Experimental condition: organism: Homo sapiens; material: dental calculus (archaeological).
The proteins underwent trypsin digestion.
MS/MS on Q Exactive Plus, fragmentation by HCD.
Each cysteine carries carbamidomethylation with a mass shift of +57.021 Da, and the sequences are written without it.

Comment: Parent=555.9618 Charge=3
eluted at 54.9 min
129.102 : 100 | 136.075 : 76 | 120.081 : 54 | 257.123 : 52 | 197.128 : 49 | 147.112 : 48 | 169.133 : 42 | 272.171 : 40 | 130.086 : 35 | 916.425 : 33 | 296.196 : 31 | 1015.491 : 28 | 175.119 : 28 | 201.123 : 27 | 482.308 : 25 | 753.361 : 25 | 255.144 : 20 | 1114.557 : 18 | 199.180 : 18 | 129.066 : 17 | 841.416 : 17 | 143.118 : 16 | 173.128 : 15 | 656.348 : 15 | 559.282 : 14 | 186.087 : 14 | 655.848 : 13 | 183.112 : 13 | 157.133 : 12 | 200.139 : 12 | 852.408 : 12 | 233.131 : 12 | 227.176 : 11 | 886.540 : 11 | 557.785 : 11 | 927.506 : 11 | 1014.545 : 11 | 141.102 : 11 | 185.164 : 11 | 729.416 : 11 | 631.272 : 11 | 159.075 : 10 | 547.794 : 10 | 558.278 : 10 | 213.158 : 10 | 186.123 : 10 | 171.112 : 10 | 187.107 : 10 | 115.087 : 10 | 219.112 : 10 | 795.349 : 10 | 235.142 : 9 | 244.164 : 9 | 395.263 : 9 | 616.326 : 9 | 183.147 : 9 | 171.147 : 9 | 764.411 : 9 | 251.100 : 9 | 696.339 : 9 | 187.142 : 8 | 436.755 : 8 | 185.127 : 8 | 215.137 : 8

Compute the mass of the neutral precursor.
1664.864 Da, which is the difference m/z − 1.00728 multiplied by 3.

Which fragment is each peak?
b2 129.066
imm Y 136.075
y1 175.119
y2-NH3 255.144
b3 257.123
y2 272.171
internal VPV 296.196
internal VPVV 395.263
y10++ 557.785
y5 559.282
y12++ 655.848
y12++ iso1 656.348
y6 696.339
y7 753.361
y8 916.425
y9 1015.491
y10 1114.557

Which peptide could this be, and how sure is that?
AGQVPVVVYGHGTEPR, very strong

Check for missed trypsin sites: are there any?
None.

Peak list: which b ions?
b2 and b3.

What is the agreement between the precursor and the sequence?
m/z (calc) = 555.9618; error = +0.1 ppm.